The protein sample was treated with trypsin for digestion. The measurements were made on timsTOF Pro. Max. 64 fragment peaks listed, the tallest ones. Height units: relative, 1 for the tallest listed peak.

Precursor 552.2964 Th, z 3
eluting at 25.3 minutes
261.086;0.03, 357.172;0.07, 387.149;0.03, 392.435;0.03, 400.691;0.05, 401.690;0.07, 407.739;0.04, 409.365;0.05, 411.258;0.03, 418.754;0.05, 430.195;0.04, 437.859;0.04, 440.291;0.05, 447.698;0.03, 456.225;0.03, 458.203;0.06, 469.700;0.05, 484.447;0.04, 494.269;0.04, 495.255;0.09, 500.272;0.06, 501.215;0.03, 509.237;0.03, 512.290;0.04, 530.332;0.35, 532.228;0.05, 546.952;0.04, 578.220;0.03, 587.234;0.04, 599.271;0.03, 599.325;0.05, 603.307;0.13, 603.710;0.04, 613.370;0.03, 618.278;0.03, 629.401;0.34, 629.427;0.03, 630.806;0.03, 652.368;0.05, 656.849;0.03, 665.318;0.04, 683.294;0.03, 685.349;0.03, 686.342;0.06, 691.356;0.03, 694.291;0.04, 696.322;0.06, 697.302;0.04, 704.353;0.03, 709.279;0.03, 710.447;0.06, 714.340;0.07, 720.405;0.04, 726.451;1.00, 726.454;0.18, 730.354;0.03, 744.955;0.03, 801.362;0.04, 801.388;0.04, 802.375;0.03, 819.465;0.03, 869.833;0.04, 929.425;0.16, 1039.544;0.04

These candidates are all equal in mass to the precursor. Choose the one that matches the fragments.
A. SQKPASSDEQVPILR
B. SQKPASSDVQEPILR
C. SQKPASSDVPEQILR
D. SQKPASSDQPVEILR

D; SQKPASSDQPVEILR. The b and y ions that match come to 5 for A, 5 for B, 5 for C and 9 for D.

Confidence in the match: very strong
Peaks accounted for: 530.332 y4; 629.401 y5; 726.451 y6; 720.405 y13++; 512.290 b5; 599.325 b6; 686.342 b7; 801.362 b8; 929.425 b9; 418.754 y7-H2O++; 1039.544 y9-NH3; 494.269 b5-H2O; 495.255 b5-NH3